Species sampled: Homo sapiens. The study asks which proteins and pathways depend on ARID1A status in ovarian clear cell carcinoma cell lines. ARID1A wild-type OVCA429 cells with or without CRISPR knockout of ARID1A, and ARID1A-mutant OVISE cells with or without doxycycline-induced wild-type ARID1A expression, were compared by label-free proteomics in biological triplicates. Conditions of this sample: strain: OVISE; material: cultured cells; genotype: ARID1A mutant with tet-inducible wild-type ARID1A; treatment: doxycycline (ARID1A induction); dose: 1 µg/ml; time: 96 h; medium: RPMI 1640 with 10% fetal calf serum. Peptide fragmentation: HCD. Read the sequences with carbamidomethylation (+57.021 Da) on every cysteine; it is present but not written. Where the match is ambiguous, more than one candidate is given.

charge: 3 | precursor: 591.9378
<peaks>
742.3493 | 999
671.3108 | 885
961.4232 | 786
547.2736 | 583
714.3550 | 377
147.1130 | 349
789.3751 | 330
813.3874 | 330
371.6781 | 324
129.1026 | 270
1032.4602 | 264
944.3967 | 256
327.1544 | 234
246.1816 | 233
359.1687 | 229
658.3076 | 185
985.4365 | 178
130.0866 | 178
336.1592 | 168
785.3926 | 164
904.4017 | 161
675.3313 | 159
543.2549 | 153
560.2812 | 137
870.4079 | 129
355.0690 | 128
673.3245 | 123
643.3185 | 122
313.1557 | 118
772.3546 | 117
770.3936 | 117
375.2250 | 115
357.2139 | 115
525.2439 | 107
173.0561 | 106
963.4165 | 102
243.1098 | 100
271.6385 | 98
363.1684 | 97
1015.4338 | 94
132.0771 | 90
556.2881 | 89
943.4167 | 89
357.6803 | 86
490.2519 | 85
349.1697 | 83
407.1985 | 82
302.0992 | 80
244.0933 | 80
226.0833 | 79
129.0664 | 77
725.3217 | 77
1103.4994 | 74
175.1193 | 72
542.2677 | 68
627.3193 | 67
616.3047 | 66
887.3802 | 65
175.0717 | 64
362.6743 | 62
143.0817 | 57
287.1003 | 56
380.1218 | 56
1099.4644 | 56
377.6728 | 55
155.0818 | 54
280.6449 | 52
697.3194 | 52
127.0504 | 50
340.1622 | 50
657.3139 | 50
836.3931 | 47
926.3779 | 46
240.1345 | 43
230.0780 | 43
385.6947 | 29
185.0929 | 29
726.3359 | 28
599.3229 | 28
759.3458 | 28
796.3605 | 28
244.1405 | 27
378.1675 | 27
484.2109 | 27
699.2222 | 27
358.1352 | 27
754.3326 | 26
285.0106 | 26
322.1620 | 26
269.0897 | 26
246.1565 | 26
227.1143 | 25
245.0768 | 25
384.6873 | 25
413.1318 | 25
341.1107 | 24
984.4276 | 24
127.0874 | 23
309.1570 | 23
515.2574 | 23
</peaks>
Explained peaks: 147.1130 = y1, 560.2812 = y4, 280.6449 = y4 2+, 543.2549 = b4, 671.3108 = b6, 742.3493 = b7, 813.3874 = b8, 870.4079 = b9, 129.1026 = y1-H2O, 130.0866 = y1-NH3, 542.2677 = y4-H2O, 271.6385 = y4-H2O 2+, 525.2439 = b4-H2O, 725.3217 = b7-NH3, 796.3605 = b8-NH3, 515.2574 = a4, 643.3185 = a6, 714.3550 = a7, 785.3926 = a8, 243.1098 = int. AGN, 244.0933 = int. DGA, 287.1003 = int. GND, 358.1352 = int. AGND
Peptide call: QWLDGAAAGNDNEHFK isolated at M+1
Certainty: moderate
Could also be: QWLDGAAAGNDN(deam)EHFK, very weak
Neutral mass: 1772.792 Da (M+1 peak)